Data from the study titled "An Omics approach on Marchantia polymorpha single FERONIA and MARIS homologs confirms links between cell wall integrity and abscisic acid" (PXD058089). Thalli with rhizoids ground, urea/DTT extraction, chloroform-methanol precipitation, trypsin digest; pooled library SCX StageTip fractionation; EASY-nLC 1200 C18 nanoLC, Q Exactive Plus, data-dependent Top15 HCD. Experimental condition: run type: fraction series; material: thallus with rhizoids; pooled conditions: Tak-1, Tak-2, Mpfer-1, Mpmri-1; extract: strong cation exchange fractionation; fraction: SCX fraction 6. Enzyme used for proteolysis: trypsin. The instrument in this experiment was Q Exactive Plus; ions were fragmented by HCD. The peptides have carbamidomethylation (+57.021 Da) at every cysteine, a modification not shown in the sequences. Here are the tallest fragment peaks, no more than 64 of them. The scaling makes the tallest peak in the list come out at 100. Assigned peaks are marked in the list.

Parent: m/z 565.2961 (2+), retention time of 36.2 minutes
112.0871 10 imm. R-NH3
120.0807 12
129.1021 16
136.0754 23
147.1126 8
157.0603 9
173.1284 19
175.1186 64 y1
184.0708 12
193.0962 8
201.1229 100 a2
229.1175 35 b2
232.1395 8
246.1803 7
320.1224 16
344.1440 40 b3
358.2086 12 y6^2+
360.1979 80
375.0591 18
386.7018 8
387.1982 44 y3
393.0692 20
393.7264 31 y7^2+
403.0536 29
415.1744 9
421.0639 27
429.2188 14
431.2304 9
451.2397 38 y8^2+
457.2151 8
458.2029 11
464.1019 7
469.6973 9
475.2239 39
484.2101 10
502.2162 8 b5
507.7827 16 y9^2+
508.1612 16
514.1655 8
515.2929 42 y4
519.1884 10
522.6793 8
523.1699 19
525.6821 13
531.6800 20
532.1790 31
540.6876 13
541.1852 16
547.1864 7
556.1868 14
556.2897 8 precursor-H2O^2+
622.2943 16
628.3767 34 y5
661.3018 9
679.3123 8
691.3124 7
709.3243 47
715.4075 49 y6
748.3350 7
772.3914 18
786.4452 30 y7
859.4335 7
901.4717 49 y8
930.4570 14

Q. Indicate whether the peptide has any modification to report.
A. Negative.

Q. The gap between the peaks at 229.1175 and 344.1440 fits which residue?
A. The step is 115.0265; aspartate (D) has residue mass 115.0269 and matches it.

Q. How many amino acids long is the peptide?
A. 10 residues long.

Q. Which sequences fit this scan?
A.
  DLDASIKPDR [high]